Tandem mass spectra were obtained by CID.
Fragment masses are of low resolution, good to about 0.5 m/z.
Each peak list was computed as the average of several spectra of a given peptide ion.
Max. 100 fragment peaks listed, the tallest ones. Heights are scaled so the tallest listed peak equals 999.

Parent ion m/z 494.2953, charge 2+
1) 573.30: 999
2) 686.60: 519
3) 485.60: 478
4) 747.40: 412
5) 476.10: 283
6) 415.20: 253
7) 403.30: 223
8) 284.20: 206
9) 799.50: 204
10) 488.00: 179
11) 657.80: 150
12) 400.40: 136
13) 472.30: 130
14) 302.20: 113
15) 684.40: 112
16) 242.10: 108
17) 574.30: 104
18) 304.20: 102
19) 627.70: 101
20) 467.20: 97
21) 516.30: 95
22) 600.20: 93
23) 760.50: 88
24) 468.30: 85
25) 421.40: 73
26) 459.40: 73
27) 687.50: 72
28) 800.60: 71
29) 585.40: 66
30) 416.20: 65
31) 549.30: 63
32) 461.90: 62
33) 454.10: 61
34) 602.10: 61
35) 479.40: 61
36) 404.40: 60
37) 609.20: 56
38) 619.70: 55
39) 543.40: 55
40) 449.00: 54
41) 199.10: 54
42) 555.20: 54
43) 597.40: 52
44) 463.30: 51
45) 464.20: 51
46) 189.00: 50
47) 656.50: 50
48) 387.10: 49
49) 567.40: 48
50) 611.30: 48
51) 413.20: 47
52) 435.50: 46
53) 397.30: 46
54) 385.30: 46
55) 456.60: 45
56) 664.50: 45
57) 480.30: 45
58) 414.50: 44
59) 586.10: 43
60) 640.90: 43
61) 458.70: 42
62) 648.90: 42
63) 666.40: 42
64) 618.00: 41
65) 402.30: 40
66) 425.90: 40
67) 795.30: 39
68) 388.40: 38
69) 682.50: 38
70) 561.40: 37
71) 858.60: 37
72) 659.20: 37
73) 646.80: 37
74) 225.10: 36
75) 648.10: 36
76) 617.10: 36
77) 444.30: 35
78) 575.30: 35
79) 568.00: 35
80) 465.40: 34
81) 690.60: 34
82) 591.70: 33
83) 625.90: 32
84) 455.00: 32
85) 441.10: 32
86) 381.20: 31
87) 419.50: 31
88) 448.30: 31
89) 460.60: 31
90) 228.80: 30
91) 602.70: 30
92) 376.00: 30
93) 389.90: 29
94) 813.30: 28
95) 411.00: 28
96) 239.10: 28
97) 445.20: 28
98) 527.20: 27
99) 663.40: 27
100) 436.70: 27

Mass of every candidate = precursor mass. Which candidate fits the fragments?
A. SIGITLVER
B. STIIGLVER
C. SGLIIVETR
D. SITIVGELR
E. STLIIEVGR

B

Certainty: confident
Identified fragments:
573.30,y5
686.60,y6
485.60,prec-H2O^2+
415.20,b4
403.30,y3
284.20,b3-H2O
799.50,y7
400.40,y7^2+
472.30,b5
302.20,b3
684.40,b7
574.30,y5 isotope
304.20,y2
516.30,y4
687.50,y6 isotope
800.60,y7 isotope
585.40,b6
416.20,b4 isotope
404.40,y3 isotope
189.00,b2
567.40,b6-H2O
397.30,b4-H2O
666.40,b7-H2O